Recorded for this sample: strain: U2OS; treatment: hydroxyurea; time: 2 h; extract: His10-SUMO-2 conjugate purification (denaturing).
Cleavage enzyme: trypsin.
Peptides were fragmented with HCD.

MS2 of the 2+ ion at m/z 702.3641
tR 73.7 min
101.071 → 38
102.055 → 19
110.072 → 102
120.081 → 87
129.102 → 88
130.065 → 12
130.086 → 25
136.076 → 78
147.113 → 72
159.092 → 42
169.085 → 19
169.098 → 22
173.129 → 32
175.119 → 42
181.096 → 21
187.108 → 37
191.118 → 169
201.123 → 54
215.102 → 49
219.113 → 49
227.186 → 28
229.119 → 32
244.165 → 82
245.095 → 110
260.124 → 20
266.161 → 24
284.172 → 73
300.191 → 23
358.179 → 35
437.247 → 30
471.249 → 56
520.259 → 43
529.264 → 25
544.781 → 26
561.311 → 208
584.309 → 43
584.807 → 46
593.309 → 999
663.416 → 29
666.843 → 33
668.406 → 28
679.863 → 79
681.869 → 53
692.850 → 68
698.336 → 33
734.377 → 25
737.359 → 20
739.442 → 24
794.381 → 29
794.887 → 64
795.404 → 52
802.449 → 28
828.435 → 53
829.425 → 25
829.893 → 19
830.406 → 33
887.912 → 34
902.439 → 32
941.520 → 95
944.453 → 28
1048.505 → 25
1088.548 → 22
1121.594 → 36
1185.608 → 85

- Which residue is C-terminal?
  Lysine (K).

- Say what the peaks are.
  y1 147.113, y2 284.172, y6 668.406, y7 828.435, y8 941.520, y9 1088.548, y9^2 544.781, y10 1185.608, y10^2 593.309, y11^2 666.843, b2 219.113, y1-H2O 129.102, y1-NH3 130.086, y2-H2O 266.161, y10-CH4SO^2 561.311, y10-H2O^2 584.309, a2 191.118, int SL-CO 173.129, int SL 201.123, int PM[+15.9949] 245.095, int PM[+15.9949]L 358.179, Imm-H 110.072, Imm-F 120.081, y10-H2O^2 isotope 584.807

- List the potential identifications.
  AFPM[+15.9949]LC[+57.0215]SLALHK [0.99]

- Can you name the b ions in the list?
  b2.

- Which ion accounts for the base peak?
  m/z 593.309 is identified as y10^2, representing the last 10 residues (PMLCSLALHK), charge 2+.

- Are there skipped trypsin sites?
  Zero.